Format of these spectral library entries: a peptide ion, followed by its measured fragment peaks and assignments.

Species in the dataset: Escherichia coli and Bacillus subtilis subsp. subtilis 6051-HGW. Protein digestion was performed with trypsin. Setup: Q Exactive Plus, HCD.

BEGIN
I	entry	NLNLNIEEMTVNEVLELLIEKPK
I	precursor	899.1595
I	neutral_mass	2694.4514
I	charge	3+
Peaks
> 198.571[55]
> 200.139[1000] <a2>
> 211.107[134] <b2-NH3>
> 214.118[51] <internal-VN>
> 227.973[50]
> 228.134[992] <b2>
> 243.133[59] <internal-IE>
> 244.165[217] <y2>
> 308.125[95]
> 325.151[113] <b3-NH3>
> 342.177[421] <b3>
> 360.894[79]
> 372.261[135] <y3>
> 455.262[247] <b4>
> 486.215[62]
> 501.301[61] <y4>
> 555.572[58]
> 614.389[264] <y5>
> 678.577[58]
> 682.389[86] <b6>
> 727.467[226] <y6>
> 782.357[59]
> 812.979[83] <y14^2+>
> 840.547[97] <y7>
> 878.499[133] <y15^2+>
> 969.595[85] <y8>
> 999.544[80]
> 1007.542[329] <y17^2+>
> 1008.515[73]
> 1082.681[198] <y9>
> 1181.747[134] <y10>
> 1235.648[69]
> 1424.829[592] <y12>
> 1523.911[72] <y13>
> 1624.927[106]
> 1625.910[78]
> 1828.677[67]
> 2313.638[78]
> 2484.627[68]
END
Probability: 99%

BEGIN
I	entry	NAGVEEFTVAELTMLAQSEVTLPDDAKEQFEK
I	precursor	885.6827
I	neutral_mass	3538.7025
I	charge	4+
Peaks
> 243.109[217] <b3>
> 314.182[75] <a4>
> 342.177[165] <b4>
> 397.208[79]
> 399.190[73]
> 509.745[108]
> 600.265[85] <b6>
> 603.785[259] <y10^2+>
> 660.331[95] <y11^2+>
> 672.329[239]
> 681.335[87]
> 710.856[95] <y12^2+>
> 711.360[117] <y12^2+ iso1>
> 760.388[102] <y13^2+>
> 824.910[79] <y14^2+>
> 830.371[79] <b8-H2O>
> 868.426[220] <y15^2+>
> 879.459[96] <y7>
> 912.421[87]
> 923.447[91] <y16-H2O^2+>
> 923.945[125] <y16-NH3^2+>
> 929.440[99] <b9-H2O>
> 930.430[85] <b9-NH3>
> 932.454[170] <y16^2+>
> 947.446[80] <b9>
> 967.967[331] <y17^2+>
> 1001.461[72] <b10-NH3>
> 1018.491[98] <b10>
> 1024.517[204] <y18^2+>
> 1060.461[86]
> 1090.036[116] <y19^2+>
> 1140.557[135] <y20^2+>
> 1147.532[214] <b11>
> 1206.564[1000] <y10>
> 1297.629[77]
> 1319.640[141] <y11>
> 1343.649[190] <b13-H2O>
> 1420.692[256] <y12>
> 1422.687[73]
> 1519.761[72] <y13>
END
Probability: 99%

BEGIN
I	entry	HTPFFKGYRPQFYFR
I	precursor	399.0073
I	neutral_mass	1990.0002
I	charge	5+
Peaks
> 158.092[103] <y1-NH3>
> 162.065[85]
> 166.097[112]
> 175.118[315] <y1>
> 190.097[101]
> 195.087[110]
> 211.118[62] <a2>
> 217.132[59] <internal-PF-CO>
> 239.113[389] <b2>
> 245.127[63] <internal-PF>
> 275.112[132]
> 283.143[49]
> 305.159[122] <y2-NH3>
> 322.186[1000] <y2>
> 377.190[50] <internal-GYR>
> 378.865[51] <b9^3+>
> 416.890[70]
> 444.568[58]
> 444.905[59]
> 447.897[76]
> 448.230[104]
> 453.901[169] <b11^3+>
> 483.233[116] <b4>
> 485.248[273] <y3>
> 487.589[66]
> 487.920[75]
> 493.594[81]
> 574.307[133]
> 602.302[167] <a5>
> 612.293[134] <b5-H2O>
> 617.309[333] <y9^2+>
> 620.829[56]
> 630.305[49] <b5>
> 671.344[95] <b11-H2O^2+>
> 680.348[69] <b11^2+>
> 681.356[84] <y10^2+>
> 721.372[59]
> 730.396[48]
> 749.368[59]
> 1121.583[69]
END
Probability: 99%